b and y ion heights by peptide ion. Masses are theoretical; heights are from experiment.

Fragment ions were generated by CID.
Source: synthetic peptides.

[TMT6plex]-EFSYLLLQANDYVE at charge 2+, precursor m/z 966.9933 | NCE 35
359.213 <4> <b(1)>
410.192 <2> <y(3)>
506.281 <6> <b(2)>
525.219 <4> <y(4)>
593.313 <9> <b(3)>
639.262 <9> <y(5)>
710.299 <31> <y(6)>
756.377 <19> <b(4)>
838.358 <80> <y(7)>
869.461 <48> <b(5)>
951.442 <31> <y(8)>
982.545 <61> <b(6)>
1064.526 <19> <y(9)>
1095.629 <100> <b(7)>
1177.610 <6> <y(10)>
1223.687 <44> <b(8)>
1294.724 <15> <b(9)>
1340.673 <2> <y(11)>
1408.767 <4> <b(10)>

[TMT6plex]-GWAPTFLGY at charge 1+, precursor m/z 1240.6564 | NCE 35
473.271 <29> <b(2)>
544.308 <69> <b(3)>
641.361 <3> <b(4)>
697.356 <13> <y(6)>
742.409 <22> <b(5)>
768.393 <7> <y(7)>
889.477 <73> <b(6)>
954.472 <2> <y(8)>
1002.561 <100> <b(7)>
1059.583 <44> <b(8)>

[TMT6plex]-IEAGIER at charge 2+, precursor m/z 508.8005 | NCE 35
175.119 <43> <y(1)>
304.162 <3> <y(2)>
343.254 <20> <b(1)>
417.246 <2> <y(3)>
472.297 <55> <b(2)>
474.267 <8> <y(4)>
543.334 <13> <b(3)>
545.304 <62> <y(5)>
600.355 <43> <b(4)>
674.347 <35> <y(6)>
713.440 <61> <b(5)>
842.482 <100> <b(6)>

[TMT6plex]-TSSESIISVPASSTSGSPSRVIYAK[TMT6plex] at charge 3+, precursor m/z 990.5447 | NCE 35
331.218 <2> <b(1)>
376.276 <7> <y(1)>
418.250 <3> <b(2)>
447.313 <5> <y(2)>
505.282 <4> <b(3)>
581.861 <3> <y(8)^2>
610.376 <8> <y(3)>
625.377 <1> <y(9)^2>
634.325 <13> <b(4)>
653.888 <3> <y(10)^2>
697.404 <4> <y(11)^2>
721.357 <18> <b(5)>
723.460 <5> <y(4)>
747.927 <3> <y(12)^2>
791.444 <4> <y(13)^2>
822.529 <5> <y(5)>
834.441 <28> <b(6)>
834.960 <9> <y(14)^2>
870.478 <2> <y(15)^2>
919.004 <100> <y(16)^2>
947.525 <21> <b(7)>
968.539 <26> <y(17)^2>
978.630 <6> <y(6)>
1012.055 <20> <y(18)^2>
1034.557 <14> <b(8)>
1065.662 <1> <y(7)>
1068.597 <34> <y(19)^2>
1074.553 <2> <b(20)^2>
1124.087 <4> <b(21)^2>
1125.139 <10> <y(20)^2>
1133.625 <8> <b(9)>
1162.715 <4> <y(8)>
1168.655 <27> <y(21)^2>
1180.629 <4> <b(22)^2>
1233.176 <8> <y(22)^2>
1249.747 <1> <y(9)>
1262.161 <6> <b(23)^2>
1276.692 <8> <y(23)^2>
1297.679 <6> <b(24)^2>
1301.715 <1> <b(11)>
1306.768 <6> <y(10)>
1320.208 <18> <y(24)^2>
1388.747 <3> <b(12)>
1393.800 <3> <y(11)>
1494.848 <2> <y(12)>
1581.880 <2> <y(13)>
1668.912 <2> <y(14)>
1807.912 <1> <b(17)>
1837.002 <15> <y(16)>

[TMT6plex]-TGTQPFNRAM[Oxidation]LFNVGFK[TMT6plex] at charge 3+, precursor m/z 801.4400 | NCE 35
376.276 <33> <y(1)>
580.366 <100> <y(3)>
617.346 <67> <b(4)>
861.467 <67> <b(6)>
862.443 <33> <b(13)^2>
893.487 <33> <y(13)^2>
911.977 <33> <b(14)^2>
940.545 <33> <y(6)>

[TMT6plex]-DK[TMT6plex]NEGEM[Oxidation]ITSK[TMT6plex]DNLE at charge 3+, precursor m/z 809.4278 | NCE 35
345.197 <33> <b(1)>
473.274 <67> <b(4)^2>
501.785 <17> <b(5)^2>
566.306 <100> <b(6)^2>
639.824 <67> <b(7)^2>
696.366 <67> <b(8)^2>
746.890 <17> <b(9)^2>
790.406 <33> <b(10)^2>
847.472 <17> <y(5)>
934.504 <67> <y(6)>
1035.552 <100> <y(7)>
1041.543 <50> <y(14)^2>
1131.605 <17> <b(6)>
1148.636 <33> <y(8)>

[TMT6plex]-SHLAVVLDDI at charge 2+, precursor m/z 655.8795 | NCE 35
247.129 <3> <y(2)>
362.156 <2> <y(3)>
369.229 <29> <b(5)^2>
418.763 <38> <b(6)^2>
454.261 <4> <b(2)>
475.240 <21> <y(4)>
532.819 <41> <b(8)^2>
567.345 <5> <b(3)>
574.308 <13> <y(5)>
590.332 <100> <b(9)^2>
638.382 <11> <b(4)>
673.377 <2> <y(6)>
737.451 <32> <b(5)>
744.414 <1> <y(7)>
836.519 <31> <b(6)>
949.603 <5> <b(7)>
1064.630 <1> <b(8)>

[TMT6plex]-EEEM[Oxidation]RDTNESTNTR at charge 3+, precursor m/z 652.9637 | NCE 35
488.255 <12> <b(2)>
518.234 <12> <b(6)^2>
578.289 <25> <y(5)>
617.298 <100> <b(3)>
625.780 <50> <b(8)^2>
670.797 <62> <y(11)^2>
690.301 <12> <b(9)^2>
922.422 <25> <y(8)>

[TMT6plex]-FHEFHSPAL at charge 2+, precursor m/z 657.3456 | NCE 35
203.139 <2> <y(2)>
300.192 <37> <y(3)>
377.239 <4> <b(1)>
387.224 <18> <y(4)>
464.237 <18> <b(5)^2>
507.753 <62> <b(6)^2>
514.298 <7> <b(2)>
524.283 <7> <y(5)>
556.280 <12> <b(7)^2>
591.798 <100> <b(8)^2>
643.340 <32> <b(3)>
671.351 <8> <y(6)>
790.409 <21> <b(4)>
800.394 <2> <y(7)>
927.467 <41> <b(5)>
937.453 <2> <y(8)>
1014.500 <77> <b(6)>

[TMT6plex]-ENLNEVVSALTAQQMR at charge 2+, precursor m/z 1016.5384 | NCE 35
306.159 <1> <y(2)>
359.213 <18> <b(1)>
434.218 <3> <y(3)>
459.745 <2> <y(8)^2>
473.256 <26> <b(2)>
562.277 <10> <y(4)>
586.340 <25> <b(3)>
602.329 <2> <y(11)^2>
633.314 <15> <y(5)>
700.383 <38> <b(4)>
734.361 <34> <y(6)>
829.425 <100> <b(5)>
847.445 <24> <y(7)>
918.483 <31> <y(8)>
928.494 <94> <b(6)>
1005.515 <48> <y(9)>
1027.562 <38> <b(7)>
1104.583 <75> <y(10)>
1114.594 <22> <b(8)>
1185.631 <19> <b(9)>
1203.651 <57> <y(11)>
1298.715 <30> <b(10)>
1332.694 <22> <y(12)>
1399.763 <11> <b(11)>
1446.737 <36> <y(13)>
1470.800 <5> <b(12)>
1559.821 <13> <y(14)>
1598.859 <4> <b(13)>
1673.864 <22> <y(15)>
1726.917 <4> <b(14)>
1857.958 <6> <b(15)>

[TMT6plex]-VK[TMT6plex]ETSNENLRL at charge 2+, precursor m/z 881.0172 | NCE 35
288.203 <2> <y(2)>
329.239 <3> <b(1)>
401.287 <2> <y(3)>
515.330 <16> <y(4)>
559.335 <5> <b(6)^2>
623.856 <4> <b(7)^2>
644.373 <6> <y(5)>
680.877 <23> <b(8)^2>
686.497 <9> <b(2)>
716.901 <13> <y(10)^2>
737.419 <12> <b(9)^2>
758.416 <8> <y(6)>
815.539 <100> <b(3)>
845.448 <9> <y(7)>
916.587 <3> <b(4)>
946.495 <17> <y(8)>
1003.619 <2> <b(5)>
1075.538 <7> <y(9)>
1117.662 <5> <b(6)>
1246.704 <19> <b(7)>
1360.747 <4> <b(8)>
1432.796 <9> <y(10)>
1473.831 <4> <b(9)>